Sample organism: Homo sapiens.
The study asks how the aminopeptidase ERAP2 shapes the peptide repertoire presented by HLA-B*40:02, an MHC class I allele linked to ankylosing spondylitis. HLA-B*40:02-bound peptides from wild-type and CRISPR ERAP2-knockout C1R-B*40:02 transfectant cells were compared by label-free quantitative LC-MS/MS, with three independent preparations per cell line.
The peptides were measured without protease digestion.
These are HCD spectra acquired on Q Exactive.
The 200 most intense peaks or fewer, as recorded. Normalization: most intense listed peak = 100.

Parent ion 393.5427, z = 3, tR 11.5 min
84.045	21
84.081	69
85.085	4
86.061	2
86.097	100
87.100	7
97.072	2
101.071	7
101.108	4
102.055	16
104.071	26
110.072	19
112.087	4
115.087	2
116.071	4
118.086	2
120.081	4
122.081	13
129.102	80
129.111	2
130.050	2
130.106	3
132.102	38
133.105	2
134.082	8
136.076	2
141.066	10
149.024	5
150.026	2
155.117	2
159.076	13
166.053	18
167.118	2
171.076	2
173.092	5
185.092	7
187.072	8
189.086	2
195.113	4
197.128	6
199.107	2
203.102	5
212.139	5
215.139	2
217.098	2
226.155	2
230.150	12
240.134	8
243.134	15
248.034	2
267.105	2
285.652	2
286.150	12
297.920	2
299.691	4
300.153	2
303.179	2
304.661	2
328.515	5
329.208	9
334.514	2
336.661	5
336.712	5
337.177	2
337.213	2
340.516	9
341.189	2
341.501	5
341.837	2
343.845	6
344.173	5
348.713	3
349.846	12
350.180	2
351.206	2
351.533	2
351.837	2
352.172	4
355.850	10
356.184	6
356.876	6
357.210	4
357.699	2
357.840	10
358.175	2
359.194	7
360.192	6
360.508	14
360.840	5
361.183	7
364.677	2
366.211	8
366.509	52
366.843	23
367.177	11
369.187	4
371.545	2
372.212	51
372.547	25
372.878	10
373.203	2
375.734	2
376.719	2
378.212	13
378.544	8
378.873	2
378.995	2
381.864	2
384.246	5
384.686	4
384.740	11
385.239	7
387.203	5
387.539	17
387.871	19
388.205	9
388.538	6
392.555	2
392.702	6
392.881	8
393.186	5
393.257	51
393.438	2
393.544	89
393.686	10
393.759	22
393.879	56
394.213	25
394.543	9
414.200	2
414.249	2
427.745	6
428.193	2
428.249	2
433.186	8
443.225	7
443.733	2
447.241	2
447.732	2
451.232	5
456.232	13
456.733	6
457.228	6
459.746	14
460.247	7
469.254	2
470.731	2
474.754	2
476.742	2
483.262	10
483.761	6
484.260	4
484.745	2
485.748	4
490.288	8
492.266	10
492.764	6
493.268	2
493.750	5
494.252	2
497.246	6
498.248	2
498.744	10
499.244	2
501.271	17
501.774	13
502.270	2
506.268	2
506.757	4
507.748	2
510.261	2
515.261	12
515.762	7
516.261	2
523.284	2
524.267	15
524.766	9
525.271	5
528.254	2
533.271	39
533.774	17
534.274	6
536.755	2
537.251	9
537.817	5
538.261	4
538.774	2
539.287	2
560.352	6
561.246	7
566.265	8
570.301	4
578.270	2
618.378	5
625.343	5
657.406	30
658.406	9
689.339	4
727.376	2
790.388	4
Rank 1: REM(ox)QKTKEL
Match confidence: 90%
Lower-ranked matches: nothing close
Molecular formula: C48H87N15O17S
Theoretical neutral mass: 1177.6125 Da
Source protein: Centromere protein R (ITGB3BP, Q13352)
Location: 134-142
Organism: Homo sapiens
Measured neutral mass: 1177.606 Da
Order taken from the database: R1-E2
What each peak is: 132.102 (y1); 490.288 (y4); 618.378 (y5); 447.241 (y7++); 286.150 (b2); 433.186 (b3); 217.098 (b3++); 561.246 (b4); 689.339 (b5); 790.388 (b6); 459.746 (b7++); 524.267 (b8++); 243.134 (y2-H2O); 372.212 (y3-NH3); 369.187 (b3-CH4SO); 497.246 (b4-CH4SO); 625.343 (b5-CH4SO); 336.661 (b5-NH3++); 451.232 (b7-NH3++); 515.261 (b8-H2O++); 129.111 (a1); 387.539 (precursor-H2O+++); 387.871 (precursor-NH3+++); 393.544 (precursor+++); 359.194 (int(TKE)); 84.045 (immonium E-H2O); 84.081 (immonium K-NH3); 86.097 (immonium L/I); 101.071 (immonium Q); 101.108 (immonium K); 102.055 (immonium E); 112.087 (immonium R-NH3); 85.085 (immonium K-NH3 13C); 87.100 (immonium L/I 13C); 133.105 (y1 13C); 388.205 (precursor-NH3+++ 13C); 388.538 (precursor-NH3+++ 13C2); 393.879 (precursor+++ 13C); 394.213 (precursor+++ 13C2); 460.247 (b7++ 13C); 498.248 (b4-CH4SO 13C); 515.762 (b8-H2O++ 13C); 516.261 (b8-H2O++ 13C2); 524.766 (b8++ 13C); 525.271 (b8++ 13C2)